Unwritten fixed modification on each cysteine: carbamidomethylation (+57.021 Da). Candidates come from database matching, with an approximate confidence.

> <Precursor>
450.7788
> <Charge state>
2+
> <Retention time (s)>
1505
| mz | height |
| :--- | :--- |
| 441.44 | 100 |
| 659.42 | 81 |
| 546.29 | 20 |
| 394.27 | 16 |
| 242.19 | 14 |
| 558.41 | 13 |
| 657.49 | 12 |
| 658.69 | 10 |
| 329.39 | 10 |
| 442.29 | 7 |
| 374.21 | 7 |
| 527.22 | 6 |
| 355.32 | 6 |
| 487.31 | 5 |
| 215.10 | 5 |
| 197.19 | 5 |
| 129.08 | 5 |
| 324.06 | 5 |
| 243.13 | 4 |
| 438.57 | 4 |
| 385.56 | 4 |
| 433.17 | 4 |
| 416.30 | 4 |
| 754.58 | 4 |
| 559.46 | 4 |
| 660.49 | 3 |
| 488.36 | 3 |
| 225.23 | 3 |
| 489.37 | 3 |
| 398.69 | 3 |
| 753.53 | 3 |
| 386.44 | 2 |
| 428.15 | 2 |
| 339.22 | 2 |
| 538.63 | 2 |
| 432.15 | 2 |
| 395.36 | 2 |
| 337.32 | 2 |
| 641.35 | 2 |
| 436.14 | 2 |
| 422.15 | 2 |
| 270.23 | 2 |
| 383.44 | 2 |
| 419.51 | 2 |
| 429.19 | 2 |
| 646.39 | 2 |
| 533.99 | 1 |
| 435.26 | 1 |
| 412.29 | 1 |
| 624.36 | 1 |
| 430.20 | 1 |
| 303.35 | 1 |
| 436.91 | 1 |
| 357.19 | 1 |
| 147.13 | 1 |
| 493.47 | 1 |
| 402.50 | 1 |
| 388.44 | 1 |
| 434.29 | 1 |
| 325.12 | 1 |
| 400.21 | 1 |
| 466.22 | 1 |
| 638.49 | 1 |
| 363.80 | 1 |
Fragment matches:
- 374.21: y3
- 546.29: y5
- 659.42: y6
- 242.19: b2
- 355.32: b3
- 527.22: b5
- 754.58: b7
- 129.08: y1-H2O
- 225.23: b2-NH3
- 337.32: b3-H2O
- 394.27: b4-H2O or y7++
- 441.44: precursor-H2O++
- 660.49: y6 iso1
Leading candidate: LKLGDNIK
Match confidence: 99%
Modifications: none
Theoretical neutral mass: 899.5440 Da
Precursor error: -1.1 ppm
Backbone bonds with an ion: 4 of 7
Protein: Uncharacterized protein (NWMN_0685, A0A0H3K7J3)
Taxon: Staphylococcus aureus
Neutral mass: 899.543 Da
Stretches of unproven order: L1-K2, G4-D5, N6-I7

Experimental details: Sample origin: Staphylococcus aureus subsp. aureus str. Newman. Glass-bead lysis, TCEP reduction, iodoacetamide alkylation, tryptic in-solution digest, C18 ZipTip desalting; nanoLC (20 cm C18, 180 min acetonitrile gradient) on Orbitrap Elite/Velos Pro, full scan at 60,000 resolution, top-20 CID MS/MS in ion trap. Conditions of this sample: strain: Newman; material: cells; medium: chemically defined medium without methionine; treatment: methionine addition after methionine deprivation; dose: 10 mM methionine; time: 60 min after methionine addition; method: Orbitrap Elite, label-free. Digestion protease: trypsin. Fragmentation: CID. MS2 resolution: low (0.5 m/z tolerance).